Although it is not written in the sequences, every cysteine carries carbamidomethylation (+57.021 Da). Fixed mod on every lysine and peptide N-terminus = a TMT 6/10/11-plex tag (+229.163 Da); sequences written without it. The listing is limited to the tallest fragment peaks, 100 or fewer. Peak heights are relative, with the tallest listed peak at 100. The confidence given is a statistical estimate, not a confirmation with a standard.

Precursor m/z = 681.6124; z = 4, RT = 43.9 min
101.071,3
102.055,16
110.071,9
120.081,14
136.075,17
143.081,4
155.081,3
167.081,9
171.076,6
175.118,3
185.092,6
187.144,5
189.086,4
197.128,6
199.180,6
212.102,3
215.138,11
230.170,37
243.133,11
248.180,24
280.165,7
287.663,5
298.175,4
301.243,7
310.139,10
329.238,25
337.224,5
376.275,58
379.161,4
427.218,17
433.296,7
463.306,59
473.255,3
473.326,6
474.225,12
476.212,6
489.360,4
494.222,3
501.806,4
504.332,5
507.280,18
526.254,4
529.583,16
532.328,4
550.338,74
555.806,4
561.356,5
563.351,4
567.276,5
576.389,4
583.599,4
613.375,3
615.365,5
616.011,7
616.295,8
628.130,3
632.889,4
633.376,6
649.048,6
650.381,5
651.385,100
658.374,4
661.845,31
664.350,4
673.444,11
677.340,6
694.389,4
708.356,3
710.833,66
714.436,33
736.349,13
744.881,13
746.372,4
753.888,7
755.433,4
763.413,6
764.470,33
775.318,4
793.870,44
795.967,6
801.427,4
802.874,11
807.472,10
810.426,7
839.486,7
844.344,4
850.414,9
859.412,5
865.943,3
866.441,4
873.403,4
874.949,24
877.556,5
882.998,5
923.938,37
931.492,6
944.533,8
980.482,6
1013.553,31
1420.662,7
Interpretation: VPHMLHS[Phospho]PPDPSLEIITSSK (very high, 99%)
Modifications: phosphorylation on S7
Formula: C113[13C]8H198N27[15N]2O37PS
Mass error: +1.3 ppm
Bond coverage: 14 of 19
From protein: Chromodomain-helicase-DNA-binding protein 7 (chd7, F1QGL1)
Taxon: Danio rerio
Neutral mass: 2722.420 Da
Residues whose order the peaks leave open: P2-H3, S7-D10, P11-S12
Marked peaks: imm(E) 102.055 | imm(H) 110.071 | int(PS-18) 167.081 | int(TS-18) 171.076 | int(PS) 185.092 | int(IT-28) 187.144 | int(TS) 189.086 | int(IT-18) 197.128 | int(IT) 215.138 | cleaved tag 230.170 | int(LE) 243.133 | int(PSL-18) 280.165 | int(PSL) 298.175 | a1 301.243 | int(PPD) 310.139 | b1 329.238 | y1 376.275 | int(PSLE) 427.218 | y2 463.306 | b10^3 474.225 | int(PPDPS) 494.222 | b7-98^2 507.280 | y3-18 532.328 | y3 550.338 | b8-98^2 555.806 | b3 563.351 | b14^3 616.295 | y4-18 633.376 | y4 651.385 | b10-98^2 661.845 | b4 694.389 | b10^2 710.833 | b12-98^2 753.888 | y5 764.470 | b12-18^2 793.870 | b12^2 802.874 | b5 807.472 | b13-98^2 810.426 | b13-18^2 850.414 | b13^2 859.412 | b14-98^2 874.949 | y6 877.556 | b14^2 923.938 | b15-98^2 931.492 | b6 944.533 | b15^2 980.482 | b7-98 1013.553 | b10 1420.662

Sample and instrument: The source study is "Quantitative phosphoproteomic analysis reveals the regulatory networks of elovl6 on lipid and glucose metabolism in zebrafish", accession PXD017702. Source organism: Danio rerio. Protease: trypsin. Note that the data were acquired on Q Exactive Plus with HCD fragmentation.